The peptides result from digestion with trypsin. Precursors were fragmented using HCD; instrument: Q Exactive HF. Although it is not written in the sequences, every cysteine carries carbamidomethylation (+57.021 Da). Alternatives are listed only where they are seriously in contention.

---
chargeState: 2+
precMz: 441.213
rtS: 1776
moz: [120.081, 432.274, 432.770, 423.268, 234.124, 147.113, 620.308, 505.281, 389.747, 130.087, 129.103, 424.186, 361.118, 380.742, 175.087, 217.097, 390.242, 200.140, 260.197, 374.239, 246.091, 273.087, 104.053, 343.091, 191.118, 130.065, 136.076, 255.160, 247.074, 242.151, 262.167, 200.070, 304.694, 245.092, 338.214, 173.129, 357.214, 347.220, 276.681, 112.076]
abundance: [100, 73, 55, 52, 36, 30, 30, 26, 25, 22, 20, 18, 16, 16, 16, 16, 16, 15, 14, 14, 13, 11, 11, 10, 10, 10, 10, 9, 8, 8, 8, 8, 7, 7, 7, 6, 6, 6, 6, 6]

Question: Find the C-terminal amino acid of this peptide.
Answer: That is lysine (K).

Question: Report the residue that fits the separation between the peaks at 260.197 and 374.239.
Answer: For a gap of 114.042, the match is asparagine (N), with residue mass 114.043.

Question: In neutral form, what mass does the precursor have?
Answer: 880.411 Da, i.e. (m/z − 1.00728) × 2.

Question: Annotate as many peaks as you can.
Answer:
  104.053 immonium M
  120.081 immonium F
  129.103 y(1)-H2O+
  130.087 y(1)-NH3+
  147.113 y(1)+
  234.124 a(2)+
  245.092 b(2)-NH3+
  260.197 y(2)+
  357.214 y(3)-NH3+
  361.118 int DMN
  374.239 y(3)+
  505.281 y(4)+
  620.308 y(5)+

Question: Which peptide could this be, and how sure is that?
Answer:
1. NFDMNIK, 99%

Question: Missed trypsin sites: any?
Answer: No, none.